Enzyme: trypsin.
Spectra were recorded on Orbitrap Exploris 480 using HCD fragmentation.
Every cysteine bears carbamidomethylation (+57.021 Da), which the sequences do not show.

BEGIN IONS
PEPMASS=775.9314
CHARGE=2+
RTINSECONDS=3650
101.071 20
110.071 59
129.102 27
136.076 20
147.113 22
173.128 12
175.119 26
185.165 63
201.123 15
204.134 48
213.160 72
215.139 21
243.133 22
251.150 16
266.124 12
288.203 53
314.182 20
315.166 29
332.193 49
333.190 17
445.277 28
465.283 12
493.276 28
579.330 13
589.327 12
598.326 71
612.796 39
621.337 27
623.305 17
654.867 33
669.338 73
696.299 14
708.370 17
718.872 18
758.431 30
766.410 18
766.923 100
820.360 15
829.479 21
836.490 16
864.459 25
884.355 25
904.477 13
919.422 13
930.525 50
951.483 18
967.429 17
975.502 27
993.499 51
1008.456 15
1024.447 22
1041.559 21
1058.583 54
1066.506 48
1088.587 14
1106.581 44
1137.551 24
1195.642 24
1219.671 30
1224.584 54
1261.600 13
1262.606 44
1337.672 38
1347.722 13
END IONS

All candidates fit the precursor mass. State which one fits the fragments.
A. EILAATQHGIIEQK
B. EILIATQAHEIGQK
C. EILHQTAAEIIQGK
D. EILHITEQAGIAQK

(C)
A count of matched b and y ions gives 6 for A, 9 for B, 18 for C and 7 for D.

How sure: 99%
Peak identities: Imm-Q = 101.071, Imm-H = 110.071, y1-H2O = 129.102, y1 = 147.113, y2 = 204.134, a2 = 215.139, b2 = 243.133, int. LH = 251.150, int. HQ = 266.124, y3-H2O = 314.182, y3-NH3 = 315.166, y3 = 332.193, y4 = 445.277, a4 = 465.283, b4 = 493.276, y11^2 = 598.326, b5 = 621.337, y12^2 = 654.867, precursor-H2O^2 = 766.923, y8 = 829.479, b8 = 864.459, y9 = 930.525, b9 = 993.499, y10-NH3 = 1041.559, y10 = 1058.583, b10 = 1106.581, y11 = 1195.642, b11 = 1219.671, b12 = 1347.722
Looks chimeric with: LVLSADDKEFVGTR, 2+, precursor 775.41. Ions: y1 = 175.119, b2 = 213.160, y3 = 333.190, y6 = 708.370, y8 = 951.483, y10 = 1137.551, y11 = 1224.584, y12 = 1337.672